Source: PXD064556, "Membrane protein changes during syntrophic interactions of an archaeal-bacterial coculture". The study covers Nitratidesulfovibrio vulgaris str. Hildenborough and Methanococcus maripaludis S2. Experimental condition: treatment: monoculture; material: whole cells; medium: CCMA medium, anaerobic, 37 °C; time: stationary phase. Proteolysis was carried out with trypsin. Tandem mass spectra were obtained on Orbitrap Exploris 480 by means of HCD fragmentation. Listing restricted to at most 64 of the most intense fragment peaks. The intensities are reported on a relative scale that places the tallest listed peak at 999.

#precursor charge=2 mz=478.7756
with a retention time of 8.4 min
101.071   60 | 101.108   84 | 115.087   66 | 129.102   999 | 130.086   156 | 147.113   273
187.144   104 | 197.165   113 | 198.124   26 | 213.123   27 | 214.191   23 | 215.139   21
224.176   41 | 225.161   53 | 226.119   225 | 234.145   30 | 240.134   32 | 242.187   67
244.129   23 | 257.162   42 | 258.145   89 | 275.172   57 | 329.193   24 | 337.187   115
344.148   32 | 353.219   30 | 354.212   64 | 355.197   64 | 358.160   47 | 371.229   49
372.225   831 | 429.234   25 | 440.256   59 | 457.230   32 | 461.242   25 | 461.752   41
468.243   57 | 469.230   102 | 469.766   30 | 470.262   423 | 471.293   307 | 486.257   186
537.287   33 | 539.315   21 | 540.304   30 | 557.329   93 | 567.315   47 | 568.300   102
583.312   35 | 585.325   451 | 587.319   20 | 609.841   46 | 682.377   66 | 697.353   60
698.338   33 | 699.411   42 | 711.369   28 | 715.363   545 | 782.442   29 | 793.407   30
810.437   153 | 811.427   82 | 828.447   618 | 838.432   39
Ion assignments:
147.113  y1 +K
275.172  y2 +Q
372.225  y3 +P
471.293  y4 +V
715.363  y6 +ED
828.447  y7 +L
242.187  b2 +KL
371.229  b3 +E
486.257  b4 +D
585.325  b5 +V
682.377  b6 +P
810.437  b7 +Q
129.102  y1-H2O
130.086  y1-NH3
257.162  y2-H2O
258.145  y2-NH3
354.212  y3-H2O
355.197  y3-NH3
697.353  y6-H2O
698.338  y6-NH3
811.427  y7-NH3
224.176  b2-H2O
225.161  b2-NH3
353.219  b3-H2O
468.243  b4-H2O
469.230  b4-NH3
567.315  b5-H2O
568.300  b5-NH3
793.407  b7-NH3
101.108  a1
214.191  a2
557.329  a5
782.442  a7
469.766  p-H2O++
470.262  p-NH3++
198.124  internal-PQ-CO
226.119  internal-PQ
344.148  internal-EDV
358.160  internal-LED
457.230  internal-LEDV
101.071  immonium Q
Candidates, best first:
1. KLEDVPQK [99%]
Elemental formula: C42H73N11O14
Intensity explained: 87%
Cleavages seen: 7 of 7
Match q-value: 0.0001
Source protein: H(2)/formate:CoB-CoM heterodisulfide,ferredoxin reductase subunit A (hdrA, Q6LWL2)
Location: 131-138
Residues whose order the peaks leave open: none